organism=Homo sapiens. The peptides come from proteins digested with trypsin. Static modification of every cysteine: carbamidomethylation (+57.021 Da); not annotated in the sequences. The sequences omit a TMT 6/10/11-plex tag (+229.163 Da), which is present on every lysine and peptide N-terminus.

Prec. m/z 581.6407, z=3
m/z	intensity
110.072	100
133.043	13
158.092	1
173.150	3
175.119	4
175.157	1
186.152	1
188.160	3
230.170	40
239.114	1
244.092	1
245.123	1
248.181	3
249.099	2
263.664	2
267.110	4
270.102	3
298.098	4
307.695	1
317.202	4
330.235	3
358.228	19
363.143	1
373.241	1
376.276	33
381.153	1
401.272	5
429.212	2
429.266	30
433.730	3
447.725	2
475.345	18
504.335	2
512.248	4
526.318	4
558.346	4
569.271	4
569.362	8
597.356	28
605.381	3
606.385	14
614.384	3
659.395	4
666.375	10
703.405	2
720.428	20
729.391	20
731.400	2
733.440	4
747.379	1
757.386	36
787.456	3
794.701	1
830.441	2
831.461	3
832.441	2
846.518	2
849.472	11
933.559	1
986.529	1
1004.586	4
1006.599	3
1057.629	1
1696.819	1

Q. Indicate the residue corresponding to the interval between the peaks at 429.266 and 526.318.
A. Delta = 97.052; match: proline (P) (residue mass 97.053).

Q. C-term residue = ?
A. K, that is, lysine.

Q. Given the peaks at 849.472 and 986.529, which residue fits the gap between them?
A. Observed difference: 137.057. Matching residue: histidine (H). Residue mass: 137.059.

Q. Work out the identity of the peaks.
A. 376.276 is y1 | 475.345 is y2 | 606.385 is y3 | 720.428 is y4 | 849.472 is y5 | 986.529 is y6 | 358.228 is b1 | 429.266 is b2 | 526.318 is b3 | 597.356 is b4 | 757.386 is b5 | 447.725 is b6++ | 512.248 is b7++ | 569.271 is b8++ | 703.405 is y4-NH3 | 831.461 is y5-H2O | 832.441 is y5-NH3 | 330.235 is a1 | 401.272 is a2 | 569.362 is a4 | 729.391 is a5 | 239.114 is int HE-CO | 244.092 is int EN | 249.099 is int HE-H2O | 267.110 is int HE | 270.102 is int CH-CO | 298.098 is int CH | 363.143 is int HEN-H2O | 381.153 is int HEN | 110.072 is imm. H | 133.043 is imm. C(cam) | 230.170 is whole tag

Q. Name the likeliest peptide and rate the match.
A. QAPACHENMVK
Estimated probability: 99%

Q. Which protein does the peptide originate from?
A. AP-2 complex subunit alpha-1 (AP2A1, O95782), residues 488 to 498.

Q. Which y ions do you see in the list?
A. y1, y2, y3, y4, y5 and y6.